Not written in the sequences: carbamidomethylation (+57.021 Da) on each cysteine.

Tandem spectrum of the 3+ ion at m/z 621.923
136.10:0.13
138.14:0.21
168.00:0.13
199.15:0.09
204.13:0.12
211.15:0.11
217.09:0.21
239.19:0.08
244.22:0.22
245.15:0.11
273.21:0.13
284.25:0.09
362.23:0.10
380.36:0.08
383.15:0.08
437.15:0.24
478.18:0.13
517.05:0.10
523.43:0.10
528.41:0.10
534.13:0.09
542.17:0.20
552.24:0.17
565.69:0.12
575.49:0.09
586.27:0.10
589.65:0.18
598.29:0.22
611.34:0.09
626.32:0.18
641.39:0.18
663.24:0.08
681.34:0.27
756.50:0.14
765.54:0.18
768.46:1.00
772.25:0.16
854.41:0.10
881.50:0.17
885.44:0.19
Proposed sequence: SES(ph)ELIDELSEDFDR (0.70); S(ph)ESELIDELSEDFDR (0.30)
Positional isomers that this scan does not fully resolve.
Source protein: Calpastatin (CAST, P20810); Location: 364-378; Organism: Homo sapiens; Neutral mass: 1862.747 Da
Fragment ions (top candidate):
136.10:0.13 n/a
138.14:0.21 n/a
168.00:0.13 n/a
199.15:0.09 b2-H2O
204.13:0.12 n/a
211.15:0.11 n/a
217.09:0.21 b2
239.19:0.08 n/a
244.22:0.22 n/a
245.15:0.11 n/a
273.21:0.13 y2-NH3
284.25:0.09 n/a
362.23:0.10 n/a
380.36:0.08 n/a
383.15:0.08 n/a
437.15:0.24 y3
478.18:0.13 n/a
517.05:0.10 n/a
523.43:0.10 n/a
528.41:0.10 b5-H3PO4
534.13:0.09 n/a
542.17:0.20 n/a
552.24:0.17 y4
565.69:0.12 n/a
575.49:0.09 n/a
586.27:0.10 n/a
589.65:0.18 p-H3PO4+++
598.29:0.22 a5
611.34:0.09 n/a
626.32:0.18 b5
641.39:0.18 b6-H3PO4
663.24:0.08 y5-H2O
681.34:0.27 y5
756.50:0.14 n/a
765.54:0.18 n/a
768.46:1.00 y6
772.25:0.16 n/a
854.41:0.10 b7
881.50:0.17 y7
885.44:0.19 b8-H3PO4

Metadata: This sample is of Homo sapiens origin. Conditions of this sample: material: fresh frozen brain tissue; clinical group: glioblastoma multiforme. Spectra from Orbitrap Fusion Lumos. Fragments were measured at unit resolution, so match them within 0.5 m/z.